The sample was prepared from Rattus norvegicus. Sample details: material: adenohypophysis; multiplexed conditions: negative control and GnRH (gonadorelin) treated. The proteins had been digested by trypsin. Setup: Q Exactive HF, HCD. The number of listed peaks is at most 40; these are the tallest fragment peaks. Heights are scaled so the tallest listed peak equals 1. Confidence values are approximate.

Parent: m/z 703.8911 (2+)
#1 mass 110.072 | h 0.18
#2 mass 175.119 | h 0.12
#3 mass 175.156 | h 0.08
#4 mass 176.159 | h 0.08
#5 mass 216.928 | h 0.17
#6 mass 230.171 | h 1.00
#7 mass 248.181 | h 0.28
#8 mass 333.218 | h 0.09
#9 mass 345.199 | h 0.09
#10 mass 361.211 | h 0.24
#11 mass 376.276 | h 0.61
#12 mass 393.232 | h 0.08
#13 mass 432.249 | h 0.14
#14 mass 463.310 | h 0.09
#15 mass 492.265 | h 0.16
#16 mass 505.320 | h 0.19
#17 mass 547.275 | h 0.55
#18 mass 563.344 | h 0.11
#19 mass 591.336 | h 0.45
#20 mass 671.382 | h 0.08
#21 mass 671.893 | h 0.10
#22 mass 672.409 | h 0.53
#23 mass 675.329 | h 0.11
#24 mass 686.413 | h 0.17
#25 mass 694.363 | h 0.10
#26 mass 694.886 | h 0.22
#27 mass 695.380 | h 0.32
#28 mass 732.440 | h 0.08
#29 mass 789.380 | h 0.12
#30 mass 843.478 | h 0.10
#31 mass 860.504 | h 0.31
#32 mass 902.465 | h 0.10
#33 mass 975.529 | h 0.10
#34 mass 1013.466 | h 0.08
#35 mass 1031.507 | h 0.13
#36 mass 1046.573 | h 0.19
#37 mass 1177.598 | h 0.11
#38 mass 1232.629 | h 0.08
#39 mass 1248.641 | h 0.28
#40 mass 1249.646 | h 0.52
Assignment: [+229.1629]-MADQNLEK[+229.1629]
Certainty: 0.99
Elemental formula: C54[13C]8H105N13[15N]2O19S | Theoretical neutral mass: 1405.7641 Da | Precursor mass error: +2.5 ppm | Share of listed intensity explained: 54% | Backbone bonds with an ion: 7 of 7 | Measured neutral mass: 1405.768 Da | Order not shown by the fragments: none
Ion assignments:
230.171: tag ion
333.218: a1
361.211: b1
376.276: y1
432.249: b2
505.320: y2
547.275: b3
675.329: b4
694.886: prec-18^2+
695.380: prec-17^2+
732.440: y4
789.380: b5
843.478: y5-17
860.504: y5
902.465: b6
975.529: y6
1031.507: b7
1046.573: y7